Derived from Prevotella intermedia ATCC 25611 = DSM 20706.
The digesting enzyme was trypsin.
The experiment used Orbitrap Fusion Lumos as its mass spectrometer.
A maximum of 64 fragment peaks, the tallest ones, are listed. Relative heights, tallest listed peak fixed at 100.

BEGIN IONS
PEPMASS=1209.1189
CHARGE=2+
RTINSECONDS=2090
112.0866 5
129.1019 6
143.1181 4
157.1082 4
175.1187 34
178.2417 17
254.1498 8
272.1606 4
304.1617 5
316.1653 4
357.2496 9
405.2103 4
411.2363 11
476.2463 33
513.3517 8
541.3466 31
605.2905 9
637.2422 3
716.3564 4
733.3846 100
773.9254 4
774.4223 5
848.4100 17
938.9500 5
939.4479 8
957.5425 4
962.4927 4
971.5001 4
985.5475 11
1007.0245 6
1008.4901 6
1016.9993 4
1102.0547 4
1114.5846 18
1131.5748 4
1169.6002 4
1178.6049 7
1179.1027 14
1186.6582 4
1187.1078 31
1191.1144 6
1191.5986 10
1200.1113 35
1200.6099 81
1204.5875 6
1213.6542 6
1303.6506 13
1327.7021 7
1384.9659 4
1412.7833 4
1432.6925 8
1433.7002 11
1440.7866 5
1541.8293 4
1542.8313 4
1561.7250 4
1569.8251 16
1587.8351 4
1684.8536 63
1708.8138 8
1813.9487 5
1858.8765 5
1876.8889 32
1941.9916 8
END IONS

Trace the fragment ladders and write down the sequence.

Neutral mass 2416.223 Da (precursor m/z 1209.1189, 2+).

y series, read from the C-terminus, starting from water plus a proton (19.018):
y1 175.1187: +156.1009 = R
y2 304.1617: +129.0430 = E
y3 405.2103: +101.0486 = T
y4 476.2463: +71.0360 = A
y5 605.2905: +129.0442 = E
y6 733.3846: +128.0941 = K
y7 848.4100: +115.0254 = D
y ion 1204.5875: +356.1775 = a gap of unknown composition
y ion 1303.6506: +99.0631 = V
y ion 1432.6925: +129.0419 = E
y ion 1561.7250: +129.0325 = E
y ion 1876.8889: +315.1639 = a gap of unknown composition
The last y ion falls 540.34 short of MH+, which corresponds to a gap of unknown composition

We read the b series from the N-terminus, starting from a proton (1.007):
b ion 272.1606: +271.1533 = a gap of unknown composition
b ion 541.3466: +269.1860 = tentatively L/I + R, order unknown
b ion 985.5475: +444.2009 = a gap of unknown composition
b ion 1114.5846: +129.0371 = E
b ion 1213.6542: +99.0696 = V
b ion 1327.7021: +114.0479 = N
b ion 1440.7866: +113.0845 = L/I
b ion 1569.8251: +129.0385 = E
b ion 1684.8536: +115.0285 = D
b ion 1941.9916: +257.1380 = tentatively E + K, or R + T, order unknown

These steps get as far as [gap 271.1533][gap 269.1860][gap 315.1639]EEVNLEDKEATER, leaving the gaps open. Each L may be isoleucine.

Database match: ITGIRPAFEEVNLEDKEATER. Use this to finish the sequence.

- ITG: calculated 271.153, observed 271.1533
- IR: calculated 269.185, observed 269.1860
- PAF: calculated 315.158, observed 315.1639
Calculated mass 2416.223 Da; observed 2416.223 Da.

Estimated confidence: high
Matched peaks: {"112.0866": "Imm-R-NH3", "157.1082": "y1-H2O", "175.1187": "y1", "254.1498": "b3-H2O", "272.1606": "b3", "304.1617": "y2", "316.1653": "internal-PAF", "405.2103": "y3", "476.2463": "y4", "513.3517": "a5", "541.3466": "b5", "605.2905": "y5", "716.3564": "y6-NH3", "733.3846": "y6", "848.4100": "y7", "938.9500": "y16 2+", "939.4479": "y16 2+ 13C", "962.4927": "b17-H2O 2+", "971.5001": "b17 2+", "985.5475": "b9", "1007.0245": "b18 2+", "1008.4901": "y17-NH3 2+", "1016.9993": "y17 2+", "1102.0547": "y19 2+", "1114.5846": "b10", "1200.1113": "precursor-H2O 2+", "1200.6099": "precursor-NH3 2+", "1204.5875": "y10", "1213.6542": "b11", "1303.6506": "y11", "1327.7021": "b12", "1412.7833": "a13", "1432.6925": "y12", "1433.7002": "y12 13C", "1440.7866": "b13", "1541.8293": "a14", "1542.8313": "a14 13C", "1561.7250": "y13", "1569.8251": "b14", "1684.8536": "b15", "1708.8138": "y14", "1858.8765": "y16-H2O", "1876.8889": "y16", "1941.9916": "b17"}